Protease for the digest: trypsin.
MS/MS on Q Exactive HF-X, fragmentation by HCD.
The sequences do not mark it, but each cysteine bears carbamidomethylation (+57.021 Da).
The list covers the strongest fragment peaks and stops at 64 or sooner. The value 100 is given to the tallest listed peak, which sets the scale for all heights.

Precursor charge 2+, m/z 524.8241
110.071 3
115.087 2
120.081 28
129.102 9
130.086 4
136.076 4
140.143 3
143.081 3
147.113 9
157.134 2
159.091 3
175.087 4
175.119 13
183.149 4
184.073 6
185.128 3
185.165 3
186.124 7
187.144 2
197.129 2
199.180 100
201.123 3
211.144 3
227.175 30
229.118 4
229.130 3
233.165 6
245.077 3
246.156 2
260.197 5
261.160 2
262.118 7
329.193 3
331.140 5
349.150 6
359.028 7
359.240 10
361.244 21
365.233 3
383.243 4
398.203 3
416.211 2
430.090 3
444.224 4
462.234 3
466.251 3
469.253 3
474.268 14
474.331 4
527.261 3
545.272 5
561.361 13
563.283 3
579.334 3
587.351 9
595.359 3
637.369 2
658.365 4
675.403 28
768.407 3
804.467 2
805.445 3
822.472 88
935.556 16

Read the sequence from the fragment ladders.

The neutral mass is 1047.634 Da for the 2+ precursor at m/z 524.8241.

Take water plus a proton (19.018) as the start and read the y series from the C-terminus:
y1 147.113: +128.095 = K
y2 260.197: +113.084 = L/I
y3 361.244: +101.047 = T
y4 474.331: +113.087 = L/I
y5 561.361: +87.030 = S
y6 675.403: +114.042 = N
y7 822.472: +147.069 = F
y8 935.556: +113.084 = L/I
Gap from the last y ion to MH+: 113.08 = L/I

Matched to LLFNSITLK, 1047.633 Da calc. Note that the steps do not separate L from I.

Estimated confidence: very strong, 99%
Fragment matches: 120.081 [imm(F)]; 129.102 [y(1)-H2O]; 130.086 [y(1)-NH3]; 147.113 [y(1)]; 199.180 [a(2)]; 201.123 [int. SI]; 227.175 [b(2)]; 233.165 [int. LF-CO]; 260.197 [y(2)]; 261.160 [int. LF]; 262.118 [int. FN]; 331.140 [int. FNS-H2O]; 349.150 [int. FNS]; 361.244 [y(3)]; 416.211 [int. NSIT]; 462.234 [int. LFNS]; 474.331 [y(4)]; 561.361 [y(5)]; 675.403 [y(6)]; 804.467 [y(7)-H2O]; 805.445 [y(7)-NH3]; 822.472 [y(7)]; 935.556 [y(8)]